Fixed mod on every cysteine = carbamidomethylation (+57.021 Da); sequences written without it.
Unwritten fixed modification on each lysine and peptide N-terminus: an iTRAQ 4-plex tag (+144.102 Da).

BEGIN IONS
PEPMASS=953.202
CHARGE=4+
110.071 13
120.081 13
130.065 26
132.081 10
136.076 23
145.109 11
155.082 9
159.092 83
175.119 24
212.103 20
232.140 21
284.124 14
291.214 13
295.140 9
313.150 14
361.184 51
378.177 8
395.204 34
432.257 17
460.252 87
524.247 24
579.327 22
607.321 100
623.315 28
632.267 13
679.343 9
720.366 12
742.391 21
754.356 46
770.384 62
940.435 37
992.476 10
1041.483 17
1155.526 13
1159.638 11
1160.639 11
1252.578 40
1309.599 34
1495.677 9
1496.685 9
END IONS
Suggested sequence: SEVFYPGETVVHGPGEATALEWGPNTWMVEYGR (prob. 99%)
Modified residues: only the fixed ones
Elemental formula: C171[13C]3H249N42[15N]O52S
Calculated monoisotopic mass: 3808.7953 Da
Protein: Sigma non-opioid intracellular receptor 1 (Sigmar1, O55242)
Location: 143-175
Measured neutral mass: 3808.779 Da
Stretches of unproven order: P6-E21, Y31-G32
Annotated peaks: 110.071 -> immonium H, 120.081 -> immonium F, 136.076 -> immonium Y, 145.109 -> cleaved tag, 155.082 -> internal PG, 159.092 -> immonium W, 175.119 -> y1, 212.103 -> internal PN, 232.140 -> b1, 284.124 -> internal PGE, 295.140 -> internal PNT-H2O, 313.150 -> internal PNT, 361.184 -> b2, 378.177 -> y3-NH3, 395.204 -> y3, 432.257 -> a3, 460.252 -> b3, 524.247 -> y4, 579.327 -> a4, 607.321 -> b4, 623.315 -> y5, 742.391 -> a5, 754.356 -> y6, 770.384 -> b5, 940.435 -> y7, 992.476 -> b18-H2O++, 1041.483 -> y8, 1155.526 -> y9, 1252.578 -> y10, 1309.599 -> y11, 1495.677 -> y12, 1496.685 -> y12 13C

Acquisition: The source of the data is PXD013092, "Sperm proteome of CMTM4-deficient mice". The sample material stems from Mus musculus. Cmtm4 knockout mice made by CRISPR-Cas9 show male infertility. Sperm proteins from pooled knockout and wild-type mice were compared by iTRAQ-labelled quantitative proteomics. Conditions of this sample: material: sperm; itraq mix: Cmtm4 knockout and wild type. Enzyme used for proteolysis: trypsin. MS used: Q Exactive.